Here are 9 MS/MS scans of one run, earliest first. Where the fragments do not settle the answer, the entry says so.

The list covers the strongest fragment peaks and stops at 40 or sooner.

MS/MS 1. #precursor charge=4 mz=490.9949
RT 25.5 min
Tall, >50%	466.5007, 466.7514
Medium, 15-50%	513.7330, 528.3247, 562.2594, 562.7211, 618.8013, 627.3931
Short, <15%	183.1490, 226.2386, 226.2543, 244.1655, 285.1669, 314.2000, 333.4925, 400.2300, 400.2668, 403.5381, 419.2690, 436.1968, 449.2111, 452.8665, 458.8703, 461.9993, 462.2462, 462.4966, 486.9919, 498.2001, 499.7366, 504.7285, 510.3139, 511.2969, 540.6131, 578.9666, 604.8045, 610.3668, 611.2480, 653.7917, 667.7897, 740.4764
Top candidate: AGS(+79.97)RREEEEPIVQRPK (prob. 0.90)
Molecular formula: C78H134N27O30P | Calculated monoisotopic mass: 1959.9528 Da | Backbone bonds with an ion: 7 of 15
Ions assigned:
y2	244.1655
internal QR	285.1669
y5^2	314.2000
y3	400.2668
y7^2	419.2690
b8-H3PO4^2	449.2111
prec-H3PO4^4	466.5007
prec-H3PO4^4 13C	466.7514
b8^2	498.2001
y4-H2O	510.3139
y4-NH3	511.2969
b9-H3PO4^2	513.7330
y4	528.3247
b10-H3PO4^2	562.2594
b9^2	562.7211
y5-NH3	610.3668
b10^2	611.2480
b11-H3PO4^2	618.8013
y5	627.3931
b11^2	667.7897
y6	740.4764

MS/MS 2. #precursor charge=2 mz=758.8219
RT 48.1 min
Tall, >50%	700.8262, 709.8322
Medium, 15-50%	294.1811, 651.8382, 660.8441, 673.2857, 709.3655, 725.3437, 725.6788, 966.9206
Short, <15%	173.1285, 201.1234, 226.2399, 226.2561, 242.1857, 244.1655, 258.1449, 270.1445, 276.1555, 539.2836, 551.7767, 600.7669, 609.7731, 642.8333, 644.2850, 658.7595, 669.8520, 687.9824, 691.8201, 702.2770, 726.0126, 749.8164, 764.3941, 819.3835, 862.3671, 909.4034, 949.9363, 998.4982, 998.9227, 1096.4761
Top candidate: LSS(+79.97)SSIGSS(+79.97)KEFK (prob. 0.30) or LSSS(+79.97)SIGSS(+79.97)KEFK (prob. 0.15) or LSS(+79.97)SSIGS(+79.97)SKEFK (prob. 0.15) or LSSSS(+79.97)IGSS(+79.97)KEFK (prob. 0.10)
Ions assigned (best match):
a2	173.1285
b2	201.1234
internal SIG	258.1449
b3-H3PO4	270.1445
y2	294.1811
y11-H3PO4^2	609.7731
y11^2	658.7595
y12^2	702.2770
prec-H3PO4^2	709.8322
prec-H2O^2	749.8164
y7-H3PO4	764.3941
y7	862.3671

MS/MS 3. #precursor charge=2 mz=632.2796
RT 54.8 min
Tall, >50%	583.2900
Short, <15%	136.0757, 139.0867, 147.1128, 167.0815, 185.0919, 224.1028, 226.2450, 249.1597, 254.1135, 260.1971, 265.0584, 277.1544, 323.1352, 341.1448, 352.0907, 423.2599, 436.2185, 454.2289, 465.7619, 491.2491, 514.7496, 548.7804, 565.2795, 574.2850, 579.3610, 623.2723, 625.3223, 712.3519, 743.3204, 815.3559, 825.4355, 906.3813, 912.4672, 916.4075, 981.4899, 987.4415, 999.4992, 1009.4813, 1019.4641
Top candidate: S(+79.97)PSSLSSDYIK (prob. 0.99)
Molecular formula: C51H83N12O23P | Calculated monoisotopic mass: 1262.5432 Da | Backbone bonds with an ion: 9 of 10
Ions assigned:
imm(Y)	136.0757
y1	147.1128
b2-H3PO4	167.0815
internal PS	185.0919
internal YI-CO	249.1597
b3-H3PO4	254.1135
y2	260.1971
b2	265.0584
internal YI	277.1544
b4-H3PO4	341.1448
b3	352.0907
y3	423.2599
b5-H3PO4	454.2289
y9-H2O^2	491.2491
y10^2	548.7804
prec-H3PO4^2	583.2900
prec-H2O^2	623.2723
y5	625.3223
y6	712.3519
b8-H3PO4	743.3204
y7	825.4355
b9-H3PO4	906.3813
y8	912.4672
y9-H2O	981.4899
y9	999.4992
b10-H3PO4	1019.4641

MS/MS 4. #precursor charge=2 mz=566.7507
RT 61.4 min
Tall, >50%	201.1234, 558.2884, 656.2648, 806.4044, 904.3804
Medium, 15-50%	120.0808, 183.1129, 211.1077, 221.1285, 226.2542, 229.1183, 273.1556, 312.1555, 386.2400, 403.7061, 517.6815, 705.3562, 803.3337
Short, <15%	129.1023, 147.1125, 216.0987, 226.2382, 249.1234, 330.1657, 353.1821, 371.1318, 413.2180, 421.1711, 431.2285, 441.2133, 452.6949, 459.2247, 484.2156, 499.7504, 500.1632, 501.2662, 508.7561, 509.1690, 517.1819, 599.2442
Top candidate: EVTFGDLGS(+79.97)K (prob. 0.99)
Molecular formula: C46H74N11O20P | Calculated monoisotopic mass: 1131.4849 Da | Backbone bonds with an ion: 7 of 9
Ions assigned:
imm(F)	120.0808
y1-H2O	129.1023
y1	147.1125
a2	201.1234
b2-H2O	211.1077
internal TF-CO	221.1285
b2	229.1183
internal TF	249.1234
y3-H3PO4	273.1556
b3-H2O	312.1555
b3	330.1657
y7-H3PO4^2	353.1821
y3	371.1318
y4-H3PO4	386.2400
y8-H3PO4^2	403.7061
internal TFGD	421.1711
y8^2	452.6949
b4-H2O	459.2247
y4	484.2156
y5-H3PO4	501.2662
y6-H3PO4	558.2884
y5	599.2442
y6	656.2648
y7-H3PO4	705.3562
y7	803.3337
y8-H3PO4	806.4044
y8	904.3804

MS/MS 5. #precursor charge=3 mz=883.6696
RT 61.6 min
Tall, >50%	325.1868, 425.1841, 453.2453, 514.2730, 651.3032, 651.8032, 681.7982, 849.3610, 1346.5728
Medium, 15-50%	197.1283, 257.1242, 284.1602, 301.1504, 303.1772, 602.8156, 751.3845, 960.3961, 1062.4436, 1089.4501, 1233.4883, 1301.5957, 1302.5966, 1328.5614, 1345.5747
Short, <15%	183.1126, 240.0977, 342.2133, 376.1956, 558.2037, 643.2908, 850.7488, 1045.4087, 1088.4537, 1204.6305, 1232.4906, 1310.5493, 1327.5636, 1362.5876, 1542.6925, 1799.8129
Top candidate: LADTS(+79.97)DGEMDGDPPYSHDHPMPQG (prob. 0.40) or LADT(+79.97)SDGEMDGDPPYSHDHPMPQG (prob. 0.20)
Ions assigned (best match):
y3	301.1504
y12^2	681.7982
y12-NH3	1345.5747
y12	1362.5876

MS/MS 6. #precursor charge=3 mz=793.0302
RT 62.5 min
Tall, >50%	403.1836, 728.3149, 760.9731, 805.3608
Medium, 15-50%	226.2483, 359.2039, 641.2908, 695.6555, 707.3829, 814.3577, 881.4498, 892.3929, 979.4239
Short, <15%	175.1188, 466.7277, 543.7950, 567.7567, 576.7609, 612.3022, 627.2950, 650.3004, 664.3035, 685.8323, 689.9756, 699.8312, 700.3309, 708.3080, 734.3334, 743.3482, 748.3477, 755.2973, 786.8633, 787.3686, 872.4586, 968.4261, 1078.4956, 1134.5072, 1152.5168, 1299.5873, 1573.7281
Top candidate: SDPVKGDDPGPSFVSSPPAT(+79.97)PSR (prob. 0.90)
Molecular formula: C99H154N27O39P | Calculated monoisotopic mass: 2376.0635 Da | Backbone bonds with an ion: 10 of 22
Ions assigned:
y1	175.1188
y3	359.2039
y7^2	403.1836
b12-H2O^2	567.7567
b12^2	576.7609
internal PVKGDD	612.3022
b13-H2O^2	641.2908
b13^2	650.3004
b14^2	699.8312
b14^2 13C	700.3309
y7-H3PO4	707.3829
y6	708.3080
b15^2	743.3482
b16^2	786.8633
y7	805.3608
b8	814.3577
y9-H3PO4	881.4498
y8	892.3929
b10	968.4261
y9	979.4239
y10	1078.4956
b12-H2O	1134.5072
b12	1152.5168
b13	1299.5873

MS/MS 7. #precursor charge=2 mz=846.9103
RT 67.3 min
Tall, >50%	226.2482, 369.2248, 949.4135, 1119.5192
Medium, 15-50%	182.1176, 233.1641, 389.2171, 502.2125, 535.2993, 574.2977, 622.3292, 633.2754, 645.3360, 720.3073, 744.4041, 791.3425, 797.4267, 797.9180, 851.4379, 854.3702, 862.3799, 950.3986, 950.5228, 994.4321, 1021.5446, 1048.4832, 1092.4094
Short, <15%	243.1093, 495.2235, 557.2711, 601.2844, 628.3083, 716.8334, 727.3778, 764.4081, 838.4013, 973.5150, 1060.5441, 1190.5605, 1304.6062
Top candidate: FLQNAAVSAASPS(+79.97)PPR (prob. 0.99)
Molecular formula: C71H114N21O25P | Calculated monoisotopic mass: 1691.8032 Da | Backbone bonds with an ion: 11 of 15
Ions assigned:
a2	233.1641
internal QN	243.1093
y3	369.2248
b3	389.2171
y5-H3PO4	535.2993
b5-NH3	557.2711
b5	574.2977
y6-H3PO4	622.3292
b6-NH3	628.3083
y5	633.2754
b6	645.3360
y14^2	716.8334
y6	720.3073
b7-NH3	727.3778
b7	744.4041
y8-H3PO4	764.4081
y7	791.3425
prec-H3PO4^2	797.9180
prec-NH3^2	838.4013
y9-H3PO4	851.4379
y8	862.3799
y9	949.4135
b10	973.5150
y11-H3PO4	1021.5446
y10	1048.4832
b11	1060.5441
y11	1119.5192
y12	1190.5605
y13	1304.6062

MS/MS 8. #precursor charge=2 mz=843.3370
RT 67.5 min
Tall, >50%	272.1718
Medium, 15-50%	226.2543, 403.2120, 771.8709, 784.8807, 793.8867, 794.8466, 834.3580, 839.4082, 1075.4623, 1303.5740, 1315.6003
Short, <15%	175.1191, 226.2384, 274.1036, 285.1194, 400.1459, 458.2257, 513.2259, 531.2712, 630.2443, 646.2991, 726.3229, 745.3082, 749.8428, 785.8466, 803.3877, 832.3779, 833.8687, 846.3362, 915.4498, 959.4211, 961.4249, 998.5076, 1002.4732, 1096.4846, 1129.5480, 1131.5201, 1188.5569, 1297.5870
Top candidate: S(+79.97)SQDINEWDQPMR (prob. 0.60) or SS(+79.97)QDINEWDQPMR (prob. 0.35)
Ions assigned (best match):
y1	175.1191
b3-H3PO4	285.1194
b4-H3PO4	400.1459
y3	403.2120
b5-H3PO4	513.2259
y4	531.2712
y5	646.2991
y6	832.3779
y7	961.4249
y8	1075.4623
y9	1188.5569
y10	1303.5740

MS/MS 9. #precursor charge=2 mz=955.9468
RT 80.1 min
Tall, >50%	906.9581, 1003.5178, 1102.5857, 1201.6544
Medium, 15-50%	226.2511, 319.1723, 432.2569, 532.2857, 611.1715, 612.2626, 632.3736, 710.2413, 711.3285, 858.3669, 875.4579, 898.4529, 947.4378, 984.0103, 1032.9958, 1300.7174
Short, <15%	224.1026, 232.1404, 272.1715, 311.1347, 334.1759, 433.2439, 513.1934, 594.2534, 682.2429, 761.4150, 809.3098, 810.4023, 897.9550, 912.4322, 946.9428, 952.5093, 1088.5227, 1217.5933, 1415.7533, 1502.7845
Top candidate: S(+79.97)PGSSDVVVQNESLLSGR (prob. 0.75) or SPGS(+79.97)SDVVVQNESLLSGR (prob. 0.25)
Ions assigned (best match):
b3-H3PO4	224.1026
y2	232.1404
b4-H3PO4	311.1347
y3	319.1723
y4	432.2569
b6-H3PO4	513.1934
b6	611.1715
b7-H3PO4	612.2626
y6	632.3736
a7	682.2429
b7	710.2413
b8-H3PO4	711.3285
y7	761.4150
b8	809.3098
b9-H3PO4	810.4023
y8	875.4579
prec-H3PO4^2	906.9581
prec-H2O^2	946.9428
prec-NH3^2	947.4378
y9	1003.5178
y10	1102.5857
y11	1201.6544
y12	1300.7174
y13	1415.7533
y14	1502.7845

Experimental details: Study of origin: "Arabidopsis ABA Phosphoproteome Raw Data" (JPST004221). This one is from Arabidopsis thaliana. Sample details: strain: Col-0; genotype: wild type; material: root; treatment: abscisic acid (ABA); dose: 50 µM; time: 0 min; extract: phosphopeptide enrichment (HAMMOC). The protease here was trypsin. Peptides were fragmented with HCD and the spectra were recorded on Q Exactive.